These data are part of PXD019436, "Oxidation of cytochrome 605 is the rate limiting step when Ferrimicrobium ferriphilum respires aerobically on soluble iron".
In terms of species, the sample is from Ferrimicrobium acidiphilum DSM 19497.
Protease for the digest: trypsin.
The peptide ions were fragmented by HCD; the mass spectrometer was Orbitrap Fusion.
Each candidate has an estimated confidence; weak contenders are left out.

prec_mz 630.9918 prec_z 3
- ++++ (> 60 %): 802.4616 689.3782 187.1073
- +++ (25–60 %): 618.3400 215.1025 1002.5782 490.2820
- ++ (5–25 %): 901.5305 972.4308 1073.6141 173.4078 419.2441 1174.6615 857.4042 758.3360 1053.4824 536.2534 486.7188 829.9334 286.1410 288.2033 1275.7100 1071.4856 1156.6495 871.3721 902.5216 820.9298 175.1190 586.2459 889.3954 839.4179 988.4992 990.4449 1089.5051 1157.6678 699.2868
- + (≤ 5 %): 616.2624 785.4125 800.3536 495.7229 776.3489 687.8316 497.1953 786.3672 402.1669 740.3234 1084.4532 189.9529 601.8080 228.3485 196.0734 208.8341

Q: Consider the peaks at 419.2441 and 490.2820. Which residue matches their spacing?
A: For a gap of 71.0379, the match is alanine (A), with residue mass 71.0371.

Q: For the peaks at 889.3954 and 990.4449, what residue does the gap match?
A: Difference 101.0495, in line with threonine (T) (residue mass 101.0477).

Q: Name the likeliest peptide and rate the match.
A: DVAGDGTTTATVLAQAMIR 0.99

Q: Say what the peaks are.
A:
| m/z | ion |
|---|---|
| 175.1190 | y1 |
| 187.1073 | a2 |
| 215.1025 | b2 |
| 286.1410 | b3 |
| 288.2033 | y2 |
| 419.2441 | y3 |
| 490.2820 | y4 |
| 497.1953 | b6-H2O |
| 616.2624 | b7 |
| 618.3400 | y5 |
| 689.3782 | y6 |
| 802.4616 | y7 |
| 829.9334 | y17-H2O(2+) |
| 871.3721 | b10-H2O |
| 889.3954 | b10 |
| 901.5305 | y8 |
| 972.4308 | b11-H2O |
| 990.4449 | b11 |
| 1002.5782 | y9 |
| 1073.6141 | y10 |
| 1089.5051 | b12 |
| 1156.6495 | y11-H2O |
| 1174.6615 | y11 |
| 1275.7100 | y12 |

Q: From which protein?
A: Chaperonin GroEL (groEL2, A0A0D8FX83), residues 82 to 100.

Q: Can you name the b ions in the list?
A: b2, b3, b7, b10, b11 and b12.

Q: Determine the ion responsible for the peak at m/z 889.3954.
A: The ion b10 gives the peak at m/z 889.3954; it corresponds to the first 10 residues (DVAGDGTTTA), charge 1+.

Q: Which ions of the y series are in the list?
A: y1, y2, y3, y4, y5, y6, y7, y8, y9, y10, y11 and y12.